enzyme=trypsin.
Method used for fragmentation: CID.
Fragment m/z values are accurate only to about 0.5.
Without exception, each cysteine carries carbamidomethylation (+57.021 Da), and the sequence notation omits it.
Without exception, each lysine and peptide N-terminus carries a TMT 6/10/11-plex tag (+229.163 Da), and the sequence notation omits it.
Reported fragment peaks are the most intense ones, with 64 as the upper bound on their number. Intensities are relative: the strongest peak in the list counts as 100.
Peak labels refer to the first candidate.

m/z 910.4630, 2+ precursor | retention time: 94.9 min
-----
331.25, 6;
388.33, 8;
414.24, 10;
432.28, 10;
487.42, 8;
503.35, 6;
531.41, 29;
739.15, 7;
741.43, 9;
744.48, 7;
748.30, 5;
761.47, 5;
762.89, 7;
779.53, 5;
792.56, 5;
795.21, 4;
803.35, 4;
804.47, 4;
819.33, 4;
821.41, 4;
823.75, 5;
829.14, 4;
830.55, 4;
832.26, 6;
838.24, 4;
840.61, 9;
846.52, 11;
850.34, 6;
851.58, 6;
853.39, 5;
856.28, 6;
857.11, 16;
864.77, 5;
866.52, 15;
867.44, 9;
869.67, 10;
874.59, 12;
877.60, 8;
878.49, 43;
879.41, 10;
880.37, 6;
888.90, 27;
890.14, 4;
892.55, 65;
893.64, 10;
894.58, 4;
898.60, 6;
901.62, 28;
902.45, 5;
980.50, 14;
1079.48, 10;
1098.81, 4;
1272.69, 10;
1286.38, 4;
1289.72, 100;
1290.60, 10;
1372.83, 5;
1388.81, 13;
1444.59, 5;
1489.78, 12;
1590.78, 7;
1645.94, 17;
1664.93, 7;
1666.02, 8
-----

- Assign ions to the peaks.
    331.25 b1
  414.24 b2-H2O
  432.28 b2
  503.35 a3
  531.41 b3
  741.43 b5
  761.47 y7-H2O
  779.53 y7
  840.61 b6
  866.52 y8
  867.44 y8+i
  901.62 parent-H2O²⁺
  980.50 y9
  1079.48 y10
  1098.81 b9
  1272.69 y12-NH3
  1289.72 y12
  1290.60 y12+i
  1372.83 b11
  1388.81 y13
  1489.78 y14
  1645.94 b14

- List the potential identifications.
  TTVPLVNSGCNGTDR
How sure: 0.99
Close rivals: none close

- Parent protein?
  FAST kinase domain-containing protein 5, mitochondrial (Fastkd5, Q7TMV3), residues 660 to 674.

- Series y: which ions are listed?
  y7, y8, y9, y10, y12, y13 and y14.